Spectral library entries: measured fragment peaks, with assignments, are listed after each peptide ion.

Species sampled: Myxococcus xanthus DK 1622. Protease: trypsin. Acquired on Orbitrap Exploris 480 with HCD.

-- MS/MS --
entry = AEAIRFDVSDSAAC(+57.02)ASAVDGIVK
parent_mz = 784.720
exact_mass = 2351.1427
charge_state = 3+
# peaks
Mz 261.160 Int 9
Mz 272.087 Int 12
Mz 272.124 Int 9 <b3>
Mz 401.181 Int 22
Mz 416.287 Int 28 <y4>
Mz 417.238 Int 12
Mz 488.285 Int 37
Mz 489.295 Int 9
Mz 501.260 Int 9 <y10-H2O^2>
Mz 510.262 Int 18 <y10^2>
Mz 527.321 Int 19
Mz 531.317 Int 19 <y5>
Mz 552.771 Int 15 <b10^2>
Mz 558.290 Int 27
Mz 576.278 Int 9
Mz 587.279 Int 27 <b11-H2O^2>
Mz 587.363 Int 16
Mz 596.287 Int 28 <b11^2>
Mz 609.301 Int 9
Mz 614.311 Int 10
Mz 622.799 Int 22 <b12-H2O^2>
Mz 630.383 Int 33 <y6>
Mz 631.800 Int 13 <b12^2>
Mz 663.362 Int 10
Mz 667.323 Int 12 <b13^2>
Mz 671.355 Int 9 <b6-NH3>
Mz 699.341 Int 20
Mz 701.417 Int 37 <y7>
Mz 702.435 Int 14
Mz 775.414 Int 27
Mz 776.394 Int 17
Mz 776.882 Int 11
Mz 787.348 Int 12
Mz 788.453 Int 100 <y8>
Mz 803.409 Int 18 <b7>
Mz 805.412 Int 9
Mz 859.489 Int 75 <y9>
Mz 868.463 Int 11
Mz 887.362 Int 9
Mz 899.435 Int 11
Mz 899.927 Int 14
Mz 902.469 Int 37 <b8>
Mz 944.870 Int 13
Mz 959.409 Int 16
Mz 969.500 Int 14
Mz 987.494 Int 40
Mz 989.505 Int 20 <b9>
Mz 1019.522 Int 73 <y10>
Mz 1074.950 Int 10
Mz 1075.453 Int 15
Mz 1090.558 Int 37 <y11>
Mz 1102.515 Int 10
Mz 1104.537 Int 25 <b10>
Mz 1115.573 Int 29
Mz 1173.557 Int 14 <b11-H2O>
Mz 1182.018 Int 12
Mz 1191.566 Int 18 <b11>
Mz 1209.496 Int 12
Mz 1234.604 Int 9 <a12>
Mz 1262.597 Int 34 <b12>
Mz 1305.660 Int 9
Mz 1333.639 Int 44 <b13>
Mz 1397.690 Int 10
Mz 1398.685 Int 11
Est. probability: 0.99

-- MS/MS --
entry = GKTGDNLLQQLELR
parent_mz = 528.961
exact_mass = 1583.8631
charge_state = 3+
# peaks
Mz 255.643 Int 3
Mz 257.125 Int 5 <int(QQ)>
Mz 287.098 Int 3 <int(GDN)>
Mz 288.203 Int 32 <y2>
Mz 320.693 Int 4 <y5-H2O^2>
Mz 321.166 Int 3
Mz 329.680 Int 26
Mz 343.680 Int 7 <b7^2>
Mz 353.182 Int 5
Mz 355.197 Int 3
Mz 370.209 Int 2 <int(LQQ)>
Mz 376.210 Int 4
Mz 377.710 Int 4
Mz 384.721 Int 18 <y6-H2O^2>
Mz 388.149 Int 4 <int(TGDN)>
Mz 391.712 Int 3 <b8-NH3^2>
Mz 393.726 Int 3 <y6^2>
Mz 400.224 Int 3 <b8^2>
Mz 413.219 Int 2
Mz 417.247 Int 33 <y3>
Mz 419.243 Int 4
Mz 441.754 Int 5 <y7-NH3^2>
Mz 455.738 Int 3 <b9-NH3^2>
Mz 459.222 Int 5 <b5>
Mz 466.194 Int 3
Mz 473.237 Int 3
Mz 484.207 Int 5
Mz 501.226 Int 9
Mz 510.278 Int 4
Mz 520.289 Int 4
Mz 538.220 Int 3
Mz 556.234 Int 10 <b6-NH3>
Mz 573.262 Int 28 <b6>
Mz 597.302 Int 7
Mz 629.331 Int 2
Mz 640.384 Int 9 <y5-H2O>
Mz 641.365 Int 14 <y5-NH3>
Mz 642.359 Int 5
Mz 649.328 Int 8
Mz 651.314 Int 10
Mz 658.388 Int 76 <y5>
Mz 668.337 Int 12 <b7-H2O>
Mz 669.324 Int 20 <b7-NH3>
Mz 686.347 Int 65 <b7>
Mz 688.361 Int 3
Mz 712.342 Int 4
Mz 748.401 Int 3
Mz 751.403 Int 8
Mz 752.402 Int 8
Mz 764.399 Int 3
Mz 768.438 Int 10 <y6-H2O>
Mz 769.420 Int 41 <y6-NH3>
Mz 781.422 Int 6 <b8-H2O>
Mz 782.413 Int 7 <b8-NH3>
Mz 786.447 Int 100 <y6>
Mz 799.432 Int 17 <b8>
Mz 825.438 Int 3
Mz 864.495 Int 3
Mz 882.507 Int 6 <y7-NH3>
Mz 899.533 Int 16 <y7>
Mz 910.477 Int 3
Mz 923.470 Int 2
Mz 927.485 Int 10 <b9>
Mz 1055.553 Int 3 <b10>
Est. probability: 0.99

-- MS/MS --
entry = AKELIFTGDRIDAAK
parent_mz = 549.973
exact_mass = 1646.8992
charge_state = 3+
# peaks
Mz 260.197 Int 10
Mz 261.090 Int 15
Mz 265.118 Int 12
Mz 286.140 Int 5
Mz 288.203 Int 6
Mz 289.185 Int 10 <y3>
Mz 298.124 Int 3
Mz 299.171 Int 6
Mz 311.170 Int 6 <b3-H2O>
Mz 312.183 Int 5
Mz 315.167 Int 4
Mz 316.133 Int 4
Mz 326.118 Int 7
Mz 329.182 Int 14 <b3>
Mz 344.128 Int 28
Mz 347.229 Int 34
Mz 356.219 Int 4 <int(ELI)>
Mz 362.140 Int 4
Mz 369.214 Int 7
Mz 399.227 Int 4
Mz 419.737 Int 7
Mz 442.271 Int 4 <b4>
Mz 457.278 Int 12
Mz 458.262 Int 17
Mz 461.185 Int 29
Mz 475.288 Int 50
Mz 479.195 Int 12
Mz 489.179 Int 15
Mz 491.788 Int 3
Mz 507.190 Int 13
Mz 520.620 Int 5
Mz 526.295 Int 12 <y14^3>
Mz 527.287 Int 3
Mz 531.767 Int 7
Mz 532.263 Int 8
Mz 540.770 Int 4
Mz 541.297 Int 5
Mz 543.972 Int 5 <prec-H2O^3>
Mz 547.285 Int 23 <y10^2>
Mz 571.322 Int 5
Mz 574.356 Int 100
Mz 583.290 Int 4
Mz 603.828 Int 26 <y11^2>
Mz 606.263 Int 3
Mz 660.370 Int 28 <y12^2>
Mz 680.370 Int 4 <b12^2>
Mz 701.394 Int 9
Mz 715.884 Int 14 <b13^2>
Mz 724.891 Int 55 <y13^2>
Mz 737.419 Int 61
Mz 800.465 Int 10
Mz 805.380 Int 4
Mz 820.451 Int 4
Mz 838.467 Int 90
Mz 845.447 Int 5 <y8>
Mz 899.534 Int 7
Mz 946.493 Int 11 <y9>
Mz 947.484 Int 7
Mz 969.502 Int 4
Mz 977.545 Int 5
Mz 1093.563 Int 16 <y10>
Mz 1160.592 Int 4
Mz 1206.643 Int 4 <y11>
Mz 1302.665 Int 4
Est. probability: 0.99

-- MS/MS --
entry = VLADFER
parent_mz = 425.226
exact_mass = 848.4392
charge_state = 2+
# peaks
Mz 255.145 Int 2
Mz 260.107 Int 7
Mz 260.196 Int 3
Mz 263.102 Int 2 <int(DF)>
Mz 272.167 Int 7
Mz 277.119 Int 2 <int(FE)>
Mz 287.136 Int 2 <y2-NH3>
Mz 288.202 Int 3
Mz 303.214 Int 5
Mz 304.165 Int 1 <y2>
Mz 312.157 Int 2
Mz 313.684 Int 2
Mz 329.155 Int 3
Mz 330.164 Int 2
Mz 347.228 Int 6
Mz 350.209 Int 2
Mz 350.706 Int 2
Mz 359.192 Int 4
Mz 359.241 Int 4
Mz 360.206 Int 4
Mz 374.210 Int 2
Mz 388.219 Int 2
Mz 407.209 Int 2
Mz 415.730 Int 1
Mz 416.206 Int 2
Mz 434.201 Int 3 <y3-NH3>
Mz 446.272 Int 2
Mz 451.230 Int 25 <y3>
Mz 457.254 Int 1
Mz 458.268 Int 5
Mz 471.243 Int 2
Mz 474.266 Int 6
Mz 476.271 Int 4
Mz 497.279 Int 3
Mz 513.277 Int 3
Mz 517.215 Int 1
Mz 523.255 Int 6
Mz 525.279 Int 2
Mz 529.311 Int 2
Mz 530.305 Int 2
Mz 543.325 Int 8
Mz 566.256 Int 16 <y4>
Mz 587.307 Int 2
Mz 589.286 Int 11
Mz 589.358 Int 12
Mz 618.324 Int 2
Mz 619.302 Int 2
Mz 620.271 Int 2 <y5-NH3>
Mz 627.365 Int 1
Mz 636.318 Int 2
Mz 637.294 Int 100 <y5>
Mz 644.359 Int 2
Mz 645.350 Int 3
Mz 650.360 Int 3
Mz 651.347 Int 4
Mz 660.301 Int 1
Mz 699.401 Int 2
Mz 700.389 Int 10
Mz 717.415 Int 8
Mz 742.390 Int 3
Mz 747.414 Int 2
Mz 749.374 Int 2
Mz 750.378 Int 31 <y6>
Mz 877.421 Int 2
Est. probability: 0.99